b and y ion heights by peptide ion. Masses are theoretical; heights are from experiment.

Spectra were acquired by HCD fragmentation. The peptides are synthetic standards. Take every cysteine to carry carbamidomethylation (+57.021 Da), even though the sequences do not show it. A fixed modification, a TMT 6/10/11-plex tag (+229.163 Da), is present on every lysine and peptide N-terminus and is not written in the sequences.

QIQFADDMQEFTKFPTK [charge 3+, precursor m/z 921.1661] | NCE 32
1) 358.229[50] (b1)
2) 376.276[25] (y1)
3) 471.313[25] (b2)
4) 574.376[100] (y3)
5) 599.371[25] (b3)
6) 663.913[25] (y7++)
7) 721.445[50] (y4)
8) 857.984[50] (y10++)
9) 1021.027[50] (b13++)
10) 1047.531[25] (b7)
11) 1094.561[25] (b14++)

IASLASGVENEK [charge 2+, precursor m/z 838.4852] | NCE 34
1) 343.254[100] (b1)
2) 376.276[63] (y1)
3) 414.291[62] (b2)
4) 501.323[70] (b3)
5) 505.318[18] (y2)
6) 614.407[58] (b4)
7) 619.361[46] (y3)
8) 685.445[71] (b5)
9) 748.404[39] (y4)
10) 772.477[30] (b6)
11) 847.472[12] (y5)
12) 904.494[35] (y6)
13) 928.567[31] (b8)
14) 991.526[66] (y7)
15) 1057.609[22] (b9)
16) 1062.563[63] (y8)
17) 1171.652[7] (b10)
18) 1175.647[24] (y9)
19) 1262.679[41] (y10)
20) 1300.695[17] (b11)
21) 1333.716[68] (y11)

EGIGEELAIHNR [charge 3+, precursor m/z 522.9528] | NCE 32
1) 175.119[22] (y1)
2) 213.614[11] (y3++)
3) 270.156[8] (y4++)
4) 289.162[11] (y2)
5) 305.675[6] (y5++)
6) 359.213[6] (b1)
7) 362.217[6] (y6++)
8) 416.234[8] (b2)
9) 426.221[44] (y3)
10) 529.318[28] (b3)
11) 539.305[50] (y4)
12) 586.340[33] (b4)
13) 610.342[78] (y5)
14) 696.870[3] (b11++)
15) 715.382[56] (b5)
16) 723.426[25] (y6)
17) 844.425[100] (b6)
18) 852.469[11] (y7)
19) 957.509[17] (b7)
20) 1028.546[22] (b8)
21) 1141.630[3] (b9)

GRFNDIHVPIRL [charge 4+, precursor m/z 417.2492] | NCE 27
1) 249.674[20] (y4++)
2) 288.203[2] (y2)
3) 299.208[1] (y5++)
4) 357.196[22] (b7+++)
5) 367.737[3] (y6++)
6) 390.219[3] (b8+++)
7) 401.287[5] (y3)
8) 410.219[51] (b5++)
9) 424.279[3] (y7++)
10) 466.761[40] (b6++)
11) 498.340[84] (y4)
12) 535.291[100] (b7++)
13) 584.825[5] (b8++)
14) 597.408[7] (y5)
15) 819.431[2] (b5)
16) 932.515[4] (b6)

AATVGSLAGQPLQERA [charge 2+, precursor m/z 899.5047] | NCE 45
1) 246.156[27] (y2)
2) 301.207[100] (b1)
3) 372.244[76] (b2)
4) 375.199[6] (y3)
5) 473.292[57] (b3)
6) 503.257[4] (y4)
7) 572.361[17] (b4)
8) 616.341[2] (y5)
9) 629.382[21] (b5)
10) 713.394[12] (y6)
11) 716.414[29] (b6)
12) 829.498[9] (b7)
13) 898.474[5] (y8)
14) 900.535[6] (b8)
15) 957.557[4] (b9)
16) 969.511[2] (y9)
17) 1082.595[2] (y10)
18) 1085.615[3] (b10)
19) 1226.649[4] (y12)
20) 1325.717[2] (y13)
21) 1426.765[2] (y14)
22) 1497.802[2] (y15)

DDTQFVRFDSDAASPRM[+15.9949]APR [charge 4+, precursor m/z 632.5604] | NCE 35
1) 175.119[7] (y1)
2) 272.172[4] (y2)
3) 343.209[7] (y3)
4) 345.197[7] (b1)
5) 460.224[26] (b2)
6) 486.756[41] (y9++)
7) 546.288[7] (b7++)
8) 561.272[7] (b3)
9) 587.785[11] (y11++)
10) 645.299[4] (y12++)
11) 677.335[26] (b9++)
12) 679.999[7] (b16+++)
13) 689.330[15] (b4)
14) 690.006[11] (y18+++)
15) 718.833[4] (y13++)
16) 728.348[4] (y19+++)
17) 729.011[4] (b17+++)
18) 778.365[100] (b11++)
19) 813.883[22] (b12++)
20) 836.399[11] (b5)
21) 849.402[19] (b13++)
22) 892.918[7] (b14++)

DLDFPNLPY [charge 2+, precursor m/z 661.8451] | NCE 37
1) 182.081[3] (y1)
2) 279.134[91] (y2)
3) 345.197[9] (b1)
4) 392.218[2] (y3)
5) 458.281[8] (b2)
6) 573.308[100] (b3)
7) 720.377[85] (b4)
8) 817.429[9] (b5)
9) 931.472[81] (b6)
10) 1044.556[12] (b7)

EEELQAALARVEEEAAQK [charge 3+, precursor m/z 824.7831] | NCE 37
1) 359.213[36] (b1)
2) 376.276[100] (y1)
3) 488.255[22] (b2)
4) 504.334[35] (y2)
5) 575.371[23] (y3)
6) 617.298[38] (b3)
7) 646.409[36] (y4)
8) 670.872[42] (b10++)
9) 680.375[12] (y10++)
10) 730.382[29] (b4)
11) 772.436[15] (y12++)
12) 775.451[25] (y5)
13) 784.928[43] (b12++)
14) 849.449[15] (b13++)
15) 858.441[42] (b5)
16) 871.984[36] (y14++)
17) 904.494[35] (y6)
18) 913.970[28] (b14++)
19) 928.526[32] (y15++)
20) 929.478[28] (b6)
21) 949.489[31] (b15++)
22) 985.007[25] (b16++)
23) 993.047[29] (y16++)
24) 1000.515[25] (b7)
25) 1033.536[26] (y7)
26) 1049.037[21] (b17++)
27) 1057.568[32] (y17++)
28) 1184.636[15] (b9)

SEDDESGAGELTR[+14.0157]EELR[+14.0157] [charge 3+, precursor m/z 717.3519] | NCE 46
1) 189.135[100] (y1)
2) 216.134[10] (y3++)
3) 302.219[76] (y2)
4) 317.202[20] (b1)
5) 365.714[3] (y5++)
6) 416.238[3] (y6++)
7) 431.261[15] (y3)
8) 446.245[22] (b2)
9) 472.780[6] (y7++)
10) 560.304[25] (y4)
11) 561.272[48] (b3)
12) 565.812[2] (y9++)
13) 629.841[2] (y11++)
14) 673.357[4] (y12++)
15) 676.299[88] (b4)
16) 737.878[6] (y13++)
17) 795.876[3] (b13++)
18) 805.341[27] (b5)
19) 892.373[9] (b6)
20) 949.395[19] (b7)
21) 1020.432[6] (b8)
22) 1077.453[6] (b9)
23) 1206.496[6] (b10)

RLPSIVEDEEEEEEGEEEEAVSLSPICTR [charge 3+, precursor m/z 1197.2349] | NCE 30
1) 175.119[6] (y1)
2) 276.167[6] (y2)
3) 386.271[6] (b1)
4) 436.197[12] (y3)
5) 448.300[3] (b6++)
6) 499.355[6] (b2)
7) 512.821[9] (b7++)
8) 570.335[35] (b8++)
9) 634.856[9] (b9++)
10) 646.334[53] (y5)
11) 699.377[12] (b10++)
12) 733.366[62] (y6)
13) 763.899[15] (b11++)
14) 796.524[3] (b5)
15) 828.420[18] (b12++)
16) 846.450[24] (y7)
17) 892.941[24] (b13++)
18) 895.593[6] (b6)
19) 933.482[100] (y8)
20) 957.463[29] (b14++)
21) 985.973[9] (b15++)
22) 1024.635[6] (b7)
23) 1032.551[35] (y9)
24) 1050.495[24] (b16++)
25) 1103.588[32] (y10)
26) 1115.016[15] (b17++)
27) 1139.662[15] (b8)
28) 1179.537[21] (b18++)
29) 1232.630[18] (y11)
30) 1244.058[26] (b19++)
31) 1268.705[3] (b9)
32) 1279.577[29] (b20++)
33) 1329.111[18] (b21++)
34) 1361.673[15] (y12)
35) 1397.747[6] (b10)
36) 1472.685[3] (b24++)
37) 1490.716[9] (y13)
38) 1526.790[3] (b11)
39) 1676.780[6] (y15)

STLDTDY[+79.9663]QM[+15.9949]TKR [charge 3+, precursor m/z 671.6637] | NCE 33
1) 175.119[44] (y1)
2) 266.692[29] (y2++)
3) 317.216[28] (y3++)
4) 418.250[11] (b2)
5) 454.763[3] (y5++)
6) 531.334[16] (b3)
7) 576.278[90] (y6++)
8) 633.791[5] (y7++)
9) 646.361[100] (b4)
10) 684.315[74] (y8++)
11) 741.828[13] (y9++)
12) 747.409[9] (b5)
13) 798.371[4] (y10++)
14) 862.436[91] (b6)
15) 919.936[19] (b11++)
16) 1105.465[6] (b7)
17) 1233.524[6] (b8)

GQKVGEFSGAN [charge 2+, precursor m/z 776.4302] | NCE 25
1) 133.061[5] (y1)
2) 204.098[2] (y2)
3) 261.119[2] (y3)
4) 348.151[5] (y4)
5) 415.250[2] (b2)
6) 464.803[3] (b5++)
7) 495.220[6] (y5)
8) 529.324[27] (b6++)
9) 602.858[29] (b7++)
10) 646.374[33] (b8++)
11) 674.885[36] (b9++)
12) 681.284[3] (y7)
13) 710.403[100] (b10++)
14) 772.508[5] (b3)
15) 780.352[2] (y8)
16) 871.577[6] (b4)
17) 928.598[2] (b5)
18) 1057.641[5] (b6)
19) 1204.709[3] (b7)

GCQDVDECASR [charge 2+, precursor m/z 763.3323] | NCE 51
1) 175.119[62] (y1)
2) 262.151[13] (y2)
3) 287.192[24] (b1)
4) 333.188[11] (y3)
5) 447.222[33] (b2)
6) 476.195[8] (y8++)
7) 493.219[20] (y4)
8) 575.281[17] (b3)
9) 622.261[32] (y5)
10) 690.308[100] (b4)
11) 737.288[2] (y6)
12) 789.376[6] (b5)
13) 836.357[8] (y7)
14) 904.403[29] (b6)
15) 1033.446[3] (b7)